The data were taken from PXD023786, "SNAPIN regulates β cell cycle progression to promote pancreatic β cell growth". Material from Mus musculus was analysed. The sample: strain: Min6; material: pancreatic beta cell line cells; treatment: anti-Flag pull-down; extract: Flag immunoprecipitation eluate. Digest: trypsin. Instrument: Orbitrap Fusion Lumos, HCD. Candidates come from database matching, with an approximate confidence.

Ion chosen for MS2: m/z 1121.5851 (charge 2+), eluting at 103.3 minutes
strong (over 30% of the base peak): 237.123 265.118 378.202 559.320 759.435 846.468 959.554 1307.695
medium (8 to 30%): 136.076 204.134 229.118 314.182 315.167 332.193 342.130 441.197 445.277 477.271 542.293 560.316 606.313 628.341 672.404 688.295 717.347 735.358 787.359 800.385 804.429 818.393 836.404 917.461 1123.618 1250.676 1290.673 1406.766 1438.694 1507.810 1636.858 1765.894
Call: TYIVEETVGQYLSSINLQGK, 99%
Precursor error: +1.2 ppm
Organism: Mus musculus
Measured neutral mass: 2241.156 Da
Fragment assignments:
136.076,imm Y
204.134,y2
229.118,int VE
237.123,a2
265.118,b2
314.182,y3-18
315.167,y3-17
332.193,y3
378.202,b3
445.277,y4
477.271,b4
542.293,y5-17
559.320,y5
606.313,b5
672.404,y6
717.347,b6-18
735.358,b6
759.435,y7
818.393,b7-18
836.404,b7
846.468,y8
917.461,b8-18
959.554,y9
1250.676,y11
1290.673,y12-17
1307.695,y12
1406.766,y13
1507.810,y14
1636.858,y15
1765.894,y16